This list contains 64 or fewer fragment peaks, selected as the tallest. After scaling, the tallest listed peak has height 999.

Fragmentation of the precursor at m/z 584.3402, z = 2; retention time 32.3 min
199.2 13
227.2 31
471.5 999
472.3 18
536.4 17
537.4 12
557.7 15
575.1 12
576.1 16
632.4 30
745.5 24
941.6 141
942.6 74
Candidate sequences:
1) LLPVLDNLDR (confidence 90%)
Mods: none
Calculated mass: 1166.6659 Da
Mass error: -0.1 ppm
Cleavages seen: 3 of 9
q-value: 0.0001
Observed mass: 1166.666 Da
Assigned peaks:
* 227.2 = b(2)+
* 471.5 = y(8)++
* 536.4 = b(5)+
* 632.4 = y(5)+
* 745.5 = y(6)+
* 941.6 = y(8)+
* 942.6 = y(8)+ isotope

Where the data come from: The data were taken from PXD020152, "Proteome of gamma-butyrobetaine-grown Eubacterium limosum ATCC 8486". Sample source (organism): Eubacterium limosum. Sample details: strain: ATCC 8486; genome: CP019962.1; material: cells; treatment: gamma-butyrobetaine as growth substrate; dose: 50 mM; medium: defined anaerobic low salt medium. Protease used: trypsin. The measurements were made on Orbitrap Fusion. Expect fragment mass errors of up to 0.5 m/z.